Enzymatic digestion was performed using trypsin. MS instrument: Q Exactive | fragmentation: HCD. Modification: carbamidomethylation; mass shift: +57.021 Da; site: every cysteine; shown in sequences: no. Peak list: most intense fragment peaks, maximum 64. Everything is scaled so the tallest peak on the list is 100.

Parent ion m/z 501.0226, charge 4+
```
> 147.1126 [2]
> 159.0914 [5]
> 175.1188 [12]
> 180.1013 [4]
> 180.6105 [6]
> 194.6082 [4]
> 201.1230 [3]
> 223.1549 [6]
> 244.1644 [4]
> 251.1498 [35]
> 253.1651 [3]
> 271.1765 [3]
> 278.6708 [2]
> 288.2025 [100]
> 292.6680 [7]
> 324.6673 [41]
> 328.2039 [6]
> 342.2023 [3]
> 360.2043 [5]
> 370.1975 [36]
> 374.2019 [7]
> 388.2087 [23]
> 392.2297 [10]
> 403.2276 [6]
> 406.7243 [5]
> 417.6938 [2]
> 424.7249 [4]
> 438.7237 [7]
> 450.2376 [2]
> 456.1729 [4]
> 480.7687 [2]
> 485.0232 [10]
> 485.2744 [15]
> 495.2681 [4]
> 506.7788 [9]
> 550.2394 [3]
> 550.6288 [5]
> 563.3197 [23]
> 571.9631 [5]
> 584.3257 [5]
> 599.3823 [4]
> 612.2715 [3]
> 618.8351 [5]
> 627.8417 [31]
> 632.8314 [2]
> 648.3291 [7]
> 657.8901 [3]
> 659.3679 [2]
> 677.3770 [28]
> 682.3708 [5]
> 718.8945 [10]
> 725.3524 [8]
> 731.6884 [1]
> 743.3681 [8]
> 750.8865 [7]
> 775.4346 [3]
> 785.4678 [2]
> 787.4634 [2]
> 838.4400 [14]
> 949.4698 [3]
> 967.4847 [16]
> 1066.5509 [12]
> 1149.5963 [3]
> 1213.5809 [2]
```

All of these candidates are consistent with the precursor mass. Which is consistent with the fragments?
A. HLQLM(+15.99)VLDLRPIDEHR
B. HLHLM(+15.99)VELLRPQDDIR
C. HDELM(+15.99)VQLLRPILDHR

Selected: B, HLHLM(+15.99)VELLRPQDDIR. Ion types: b and y; matched: 2 for A, 18 for B and 2 for C.

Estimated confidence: 99%
Peak annotations:
* 175.1188 = y1 +R
* 288.2025 = y2 +I
* 403.2276 = y3 +D
* 743.3681 = y6 +PQD
* 450.2376 = y7^2+ +R
* 506.7788 = y8^2+ +L
* 563.3197 = y9^2+ +L
* 627.8417 = y10^2+ +E
* 677.3770 = y11^2+ +V
* 251.1498 = b2 +HL
* 388.2087 = b3 +H
* 194.6082 = b3^2+
* 648.3291 = b5 +LM(+15.99)
* 324.6673 = b5^2+
* 374.2019 = b6^2+ +V
* 438.7237 = b7^2+ +E
* 495.2681 = b8^2+ +L
* 571.9631 = b14^3+
* 271.1765 = y2-17
* 725.3524 = y6-18
* 618.8351 = y10-18^2+
* 370.1975 = b3-18
* 584.3257 = b5-64
* 223.1549 = a2
* 485.0232 = prec-64^4+
* 342.2023 = internal VEL
* 456.1729 = internal PQDD
* 485.2744 = prec-64^4+ M+1